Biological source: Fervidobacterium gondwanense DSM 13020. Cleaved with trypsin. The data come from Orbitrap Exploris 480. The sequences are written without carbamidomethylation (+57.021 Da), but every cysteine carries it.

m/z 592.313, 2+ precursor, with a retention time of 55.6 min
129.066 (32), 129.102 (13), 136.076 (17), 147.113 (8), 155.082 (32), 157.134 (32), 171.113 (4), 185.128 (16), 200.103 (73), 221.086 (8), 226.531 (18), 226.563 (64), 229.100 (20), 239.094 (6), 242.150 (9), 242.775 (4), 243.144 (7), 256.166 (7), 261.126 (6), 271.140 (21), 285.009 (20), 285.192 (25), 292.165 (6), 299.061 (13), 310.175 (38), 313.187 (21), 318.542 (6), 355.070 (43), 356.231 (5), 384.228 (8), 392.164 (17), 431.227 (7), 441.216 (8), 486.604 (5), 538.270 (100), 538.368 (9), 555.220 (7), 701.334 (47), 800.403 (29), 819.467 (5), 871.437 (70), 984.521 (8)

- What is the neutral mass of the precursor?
  1182.611 Da, where the mass equals 2 times (m/z − 1.00728).

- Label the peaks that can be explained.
  129.066  b2+
129.102  y1-H2O+
136.076  imm(Y)
147.113  y1+
157.134  int AI-CO
171.113  int AV
185.128  int AI
200.103  b3+
229.100  int PM
242.150  int GAI
256.166  int AIA
285.192  a4+
292.165  y2-H2O+
310.175  y2+
313.187  b4+
356.231  a5+
384.228  b5+
392.164  int YPM
431.227  int AVYP
441.216  y3+
538.270  y4+
701.334  y5+
800.403  y6+
871.437  y7+
984.521  y8+

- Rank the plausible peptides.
  AGAIAVYPMYK
Confidence: 99%
Other candidates: none

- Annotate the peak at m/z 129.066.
  m/z 129.066 = b2+; the first 2 residues (AG), charge 1+.

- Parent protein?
  Probable 2,3-bisphosphoglycerate-independent phosphoglycerate mutase (apgM, A0A1M7T5P0), residues 247 to 257.

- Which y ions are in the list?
  y1, y2, y3, y4, y5, y6, y7 and y8.

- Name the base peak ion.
  It is y4+ at m/z 538.270: the last 4 residues (PMYK), charge 1+.